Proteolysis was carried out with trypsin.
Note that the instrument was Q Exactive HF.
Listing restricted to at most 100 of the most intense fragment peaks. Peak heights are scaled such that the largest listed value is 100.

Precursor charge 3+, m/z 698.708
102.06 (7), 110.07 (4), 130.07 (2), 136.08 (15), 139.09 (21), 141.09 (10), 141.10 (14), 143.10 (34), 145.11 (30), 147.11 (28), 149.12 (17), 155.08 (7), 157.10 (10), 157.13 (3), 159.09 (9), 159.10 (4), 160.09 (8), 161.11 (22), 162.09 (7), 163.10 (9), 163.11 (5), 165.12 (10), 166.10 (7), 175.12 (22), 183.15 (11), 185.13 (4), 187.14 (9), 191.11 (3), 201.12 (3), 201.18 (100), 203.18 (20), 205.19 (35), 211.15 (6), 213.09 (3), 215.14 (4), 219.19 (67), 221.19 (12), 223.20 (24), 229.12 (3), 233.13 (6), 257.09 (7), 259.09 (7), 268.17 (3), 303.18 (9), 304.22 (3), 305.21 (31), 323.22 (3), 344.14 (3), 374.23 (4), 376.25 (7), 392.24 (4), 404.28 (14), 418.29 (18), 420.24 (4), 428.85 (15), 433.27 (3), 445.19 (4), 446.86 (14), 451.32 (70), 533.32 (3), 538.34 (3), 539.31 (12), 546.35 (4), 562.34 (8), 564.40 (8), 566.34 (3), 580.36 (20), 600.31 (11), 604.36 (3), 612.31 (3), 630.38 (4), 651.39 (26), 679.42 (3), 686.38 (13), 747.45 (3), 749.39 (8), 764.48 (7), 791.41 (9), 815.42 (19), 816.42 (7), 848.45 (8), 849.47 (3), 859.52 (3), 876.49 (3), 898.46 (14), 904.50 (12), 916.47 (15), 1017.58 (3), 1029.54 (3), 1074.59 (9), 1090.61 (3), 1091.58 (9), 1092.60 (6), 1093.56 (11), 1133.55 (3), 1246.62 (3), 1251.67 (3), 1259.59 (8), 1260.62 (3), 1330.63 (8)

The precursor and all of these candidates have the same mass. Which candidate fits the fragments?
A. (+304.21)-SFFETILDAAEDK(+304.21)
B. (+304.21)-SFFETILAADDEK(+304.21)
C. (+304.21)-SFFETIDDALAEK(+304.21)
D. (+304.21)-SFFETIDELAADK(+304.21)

It is C, (+304.21)-SFFETIDDALAEK(+304.21). The matched b and y ions number 8 for A, 8 for B, 12 for C and 8 for D.

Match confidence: 99%
Ion assignments: 451.32 -> y1 | 305.21 -> cleaved tag | 651.39 -> y3 | 580.36 -> y2 | 815.42 -> b4 | 916.47 -> b5 | 898.46 -> b5-H2O | 686.38 -> b3 | 539.31 -> b2 | 562.34 -> y2-H2O | 1259.59 -> b8 | 1330.63 -> b9 | 764.48 -> y4 | 102.06 -> Imm-E | 392.24 -> b1 | 445.19 -> int(TIDD) | 374.23 -> y4-NH3(2+) | 344.14 -> int(IDD) | 747.45 -> y4-NH3 | 1029.54 -> b6